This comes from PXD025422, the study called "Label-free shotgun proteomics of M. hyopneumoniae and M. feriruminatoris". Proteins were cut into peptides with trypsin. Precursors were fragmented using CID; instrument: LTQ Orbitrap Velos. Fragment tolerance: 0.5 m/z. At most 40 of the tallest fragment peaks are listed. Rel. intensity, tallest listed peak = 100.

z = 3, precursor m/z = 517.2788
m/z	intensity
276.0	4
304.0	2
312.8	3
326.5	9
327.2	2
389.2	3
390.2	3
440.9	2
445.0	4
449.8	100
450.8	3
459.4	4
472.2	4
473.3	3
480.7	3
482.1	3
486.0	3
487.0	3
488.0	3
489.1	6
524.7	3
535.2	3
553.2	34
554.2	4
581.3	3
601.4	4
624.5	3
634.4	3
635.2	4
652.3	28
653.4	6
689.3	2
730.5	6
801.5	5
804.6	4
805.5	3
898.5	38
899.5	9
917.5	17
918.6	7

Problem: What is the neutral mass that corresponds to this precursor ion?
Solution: 1548.815 Da, the result of (m/z minus 1.00728) times 3.

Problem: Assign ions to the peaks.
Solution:
389.2  y3
601.4  y5
730.5  y6
801.5  y7
898.5  y8
449.8  y8²⁺
553.2  b4
652.3  b5
326.5  b5²⁺
535.2  b4-H2O
634.4  b5-H2O
635.2  b5-NH3
554.2  b4 iso1
653.4  b5 iso1
899.5  y8 iso1

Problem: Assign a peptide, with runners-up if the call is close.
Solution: QFNYVPAEVLIEK
How sure: 99%